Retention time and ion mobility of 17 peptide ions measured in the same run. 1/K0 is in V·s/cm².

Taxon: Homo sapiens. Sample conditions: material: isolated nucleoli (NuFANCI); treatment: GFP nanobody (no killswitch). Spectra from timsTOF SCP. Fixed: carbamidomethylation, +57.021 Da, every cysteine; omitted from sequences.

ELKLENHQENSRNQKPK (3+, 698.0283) RT 11.0 min; 1/K0 = 0.868
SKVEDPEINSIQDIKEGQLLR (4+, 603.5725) RT 37.4 min; 1/K0 = 0.842
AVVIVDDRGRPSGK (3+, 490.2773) RT 15.3 min; 1/K0 = 0.754
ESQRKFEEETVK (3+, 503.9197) RT 12.1 min; 1/K0 = 0.776
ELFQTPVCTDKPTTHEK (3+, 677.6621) RT 24.8 min; 1/K0 = 0.888
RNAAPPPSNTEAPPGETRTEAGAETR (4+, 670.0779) RT 13.6 min; 1/K0 = 0.915
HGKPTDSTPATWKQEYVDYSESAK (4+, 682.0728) RT 26.7 min; 1/K0 = 0.832
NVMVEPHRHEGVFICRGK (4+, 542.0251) RT 18.3 min; 1/K0 = 0.806
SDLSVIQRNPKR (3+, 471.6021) RT 15.6 min; 1/K0 = 0.762
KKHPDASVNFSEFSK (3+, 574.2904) RT 21.5 min; 1/K0 = 0.785
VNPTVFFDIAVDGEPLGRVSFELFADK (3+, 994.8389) RT 63.1 min; 1/K0 = 1.056
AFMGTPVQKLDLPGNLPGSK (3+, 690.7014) RT 42.9 min; 1/K0 = 0.884
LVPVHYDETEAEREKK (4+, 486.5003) RT 16.3 min; 1/K0 = 0.736
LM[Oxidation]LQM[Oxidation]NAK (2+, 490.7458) RT 28.1 min; 1/K0 = 0.826
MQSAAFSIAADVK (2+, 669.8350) RT 36.4 min; 1/K0 = 0.972
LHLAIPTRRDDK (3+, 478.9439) RT 20.9 min; 1/K0 = 0.738
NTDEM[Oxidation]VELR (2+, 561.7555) RT 24.7 min; 1/K0 = 0.860